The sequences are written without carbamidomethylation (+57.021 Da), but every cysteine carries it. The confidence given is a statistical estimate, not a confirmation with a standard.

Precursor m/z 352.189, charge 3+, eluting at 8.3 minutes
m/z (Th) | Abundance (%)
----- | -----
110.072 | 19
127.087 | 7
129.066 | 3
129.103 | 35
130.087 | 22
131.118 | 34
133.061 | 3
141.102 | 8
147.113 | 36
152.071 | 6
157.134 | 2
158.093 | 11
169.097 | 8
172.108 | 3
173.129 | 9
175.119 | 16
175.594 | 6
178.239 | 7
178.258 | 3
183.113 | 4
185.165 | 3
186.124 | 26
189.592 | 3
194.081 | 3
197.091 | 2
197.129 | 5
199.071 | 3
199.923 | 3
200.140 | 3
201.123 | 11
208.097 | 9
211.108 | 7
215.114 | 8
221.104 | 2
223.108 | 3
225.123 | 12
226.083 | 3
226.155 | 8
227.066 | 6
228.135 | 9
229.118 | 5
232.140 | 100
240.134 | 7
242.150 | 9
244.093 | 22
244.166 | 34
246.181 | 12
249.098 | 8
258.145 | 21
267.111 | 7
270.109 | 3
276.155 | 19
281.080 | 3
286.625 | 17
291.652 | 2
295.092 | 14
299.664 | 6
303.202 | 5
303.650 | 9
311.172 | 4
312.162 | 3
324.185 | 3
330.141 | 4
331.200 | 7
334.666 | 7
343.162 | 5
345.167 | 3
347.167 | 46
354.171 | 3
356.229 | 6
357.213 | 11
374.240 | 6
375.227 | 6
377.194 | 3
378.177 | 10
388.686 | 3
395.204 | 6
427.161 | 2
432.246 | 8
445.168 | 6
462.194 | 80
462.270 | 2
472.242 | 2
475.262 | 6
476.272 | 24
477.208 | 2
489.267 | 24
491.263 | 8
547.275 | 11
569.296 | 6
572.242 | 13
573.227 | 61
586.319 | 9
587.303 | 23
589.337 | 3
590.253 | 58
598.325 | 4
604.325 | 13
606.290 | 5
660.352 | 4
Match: KEHIDTSPK [0.99]
Intensity explained: 22%; Protein's organism: Moorella thermoacetica; Precursor neutral mass: 1053.545 Da; Residues whose order the peaks leave open: K1-E2
Labelled peaks: y1 147.113; y2 244.166; y3 331.200; y4 432.246; y5 547.275; y6 660.352; b2 258.145; b3 395.204; b5++ 312.162; y1-H2O 129.103; y1-NH3 130.087; y2-H2O 226.155; b2-H2O 240.134; b3-H2O 377.194; b3-NH3 378.177; b3-NH3++ 189.592; b4-NH3 491.263; b5-NH3 606.290; b5-NH3++ 303.650; b6-NH3++ 354.171; immonium H 110.072

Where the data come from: The sample was taken from Moorella thermoacetica ATCC 39073. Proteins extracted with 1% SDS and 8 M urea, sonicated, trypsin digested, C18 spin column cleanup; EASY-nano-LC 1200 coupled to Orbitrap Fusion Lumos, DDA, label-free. Digestion protease: trypsin. Which instrument and fragmentation? Orbitrap Fusion Lumos and HCD.